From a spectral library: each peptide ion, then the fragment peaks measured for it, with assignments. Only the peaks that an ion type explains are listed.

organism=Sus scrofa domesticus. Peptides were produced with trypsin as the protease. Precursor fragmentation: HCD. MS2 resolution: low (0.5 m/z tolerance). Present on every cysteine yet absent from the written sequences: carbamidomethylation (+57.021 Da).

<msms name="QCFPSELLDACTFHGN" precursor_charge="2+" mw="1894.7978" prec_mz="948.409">
<MZ>261.1 271.1 272.1 289.2 327.1 418.1 436.2 620.1 731.0 806.2 845.3 921.3 1034.3 1073.5 1147.5 1148.4</MZ>
<rel_int>13.2 19.2 41.9 100.0 53.6 26.2 45.2 13.9 17.8 32.7 21.0 17.6 19.0 15.9 34.8 16.2</rel_int>
<assignment>"a2" "b2-H2O" "b2-NH3" "b2" "y3" "b3-H2O" "b3" "b5" "y13²⁺" "y7" "b7-NH3" "y8" "y9" "b9-NH3" "y10" "y10 isotope"</assignment>
</msms>
Match confidence: very high, 99%